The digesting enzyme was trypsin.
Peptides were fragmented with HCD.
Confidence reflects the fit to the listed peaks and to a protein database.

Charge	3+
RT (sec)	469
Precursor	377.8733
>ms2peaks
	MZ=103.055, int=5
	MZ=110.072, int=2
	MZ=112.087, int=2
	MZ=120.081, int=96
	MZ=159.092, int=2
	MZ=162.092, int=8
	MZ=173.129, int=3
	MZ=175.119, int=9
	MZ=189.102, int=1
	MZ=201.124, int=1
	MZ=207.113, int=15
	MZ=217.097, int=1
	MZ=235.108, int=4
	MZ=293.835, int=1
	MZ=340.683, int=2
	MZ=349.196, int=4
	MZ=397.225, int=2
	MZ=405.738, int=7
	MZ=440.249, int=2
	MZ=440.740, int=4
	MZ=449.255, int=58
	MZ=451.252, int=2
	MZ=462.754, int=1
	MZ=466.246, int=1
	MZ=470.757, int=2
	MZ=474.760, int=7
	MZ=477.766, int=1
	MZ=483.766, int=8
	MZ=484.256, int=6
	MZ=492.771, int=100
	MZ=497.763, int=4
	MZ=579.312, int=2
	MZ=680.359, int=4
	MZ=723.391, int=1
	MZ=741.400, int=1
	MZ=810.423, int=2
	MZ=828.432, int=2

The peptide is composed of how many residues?
Length: 9 residues.

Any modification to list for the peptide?
No, none to report.

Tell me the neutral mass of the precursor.
The value is 1130.598 Da, the product of (m/z − 1.00728) and 3.

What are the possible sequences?
1. FSSLTQHRR (99%)

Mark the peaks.
492.771 y8++
120.081 immonium F
449.255 y7++
207.113 a2+
175.119 y1+
483.766 y8-H2O++
405.738 y6++
484.256 y8-NH3++
349.196 y5++
440.740 y7-NH3++
680.359 y5-NH3+
235.108 b2+
173.129 int SL-CO
440.249 y7-H2O++
110.072 immonium H
579.312 y4-NH3+
451.252 y3-NH3+
112.087 immonium R-NH3
340.683 y5-NH3++
397.225 y6-NH3++
217.097 b2-H2O+
201.124 int SL

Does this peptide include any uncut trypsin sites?
1, located after R8.

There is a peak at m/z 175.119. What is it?
The ion at m/z 175.119 is y1+, corresponding to the last residue (R), charge 1+.

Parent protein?
Zinc finger protein 678 (ZNF678, Q5SXM1), residues 389 to 397.

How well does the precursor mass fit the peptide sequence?
m/z calculated: 377.8721. Resulting error: +3.2 ppm.